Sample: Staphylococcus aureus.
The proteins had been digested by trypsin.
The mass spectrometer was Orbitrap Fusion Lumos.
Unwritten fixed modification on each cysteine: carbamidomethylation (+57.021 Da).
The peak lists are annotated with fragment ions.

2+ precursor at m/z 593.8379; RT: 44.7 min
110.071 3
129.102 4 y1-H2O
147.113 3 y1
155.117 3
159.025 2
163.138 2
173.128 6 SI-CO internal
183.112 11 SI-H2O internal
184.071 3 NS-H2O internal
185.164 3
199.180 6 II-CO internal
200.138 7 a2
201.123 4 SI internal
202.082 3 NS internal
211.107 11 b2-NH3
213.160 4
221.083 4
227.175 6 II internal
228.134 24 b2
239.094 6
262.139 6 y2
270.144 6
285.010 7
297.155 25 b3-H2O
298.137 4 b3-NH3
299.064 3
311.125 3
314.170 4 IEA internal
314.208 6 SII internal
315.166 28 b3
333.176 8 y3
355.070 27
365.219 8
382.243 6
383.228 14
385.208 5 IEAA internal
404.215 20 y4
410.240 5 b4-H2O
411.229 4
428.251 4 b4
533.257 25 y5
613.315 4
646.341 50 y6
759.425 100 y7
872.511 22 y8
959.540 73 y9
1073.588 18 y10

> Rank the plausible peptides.
LNSIIIEAADK
Certainty: 99%

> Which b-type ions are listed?
b2, b3 and b4.

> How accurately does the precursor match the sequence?
The theoretical m/z is 593.8375, which gives an error of +0.6 ppm.

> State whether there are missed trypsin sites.
No site was missed.

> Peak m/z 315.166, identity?
mz=315.166; ion=b3; description=the first 3 residues (LNS), charge 1+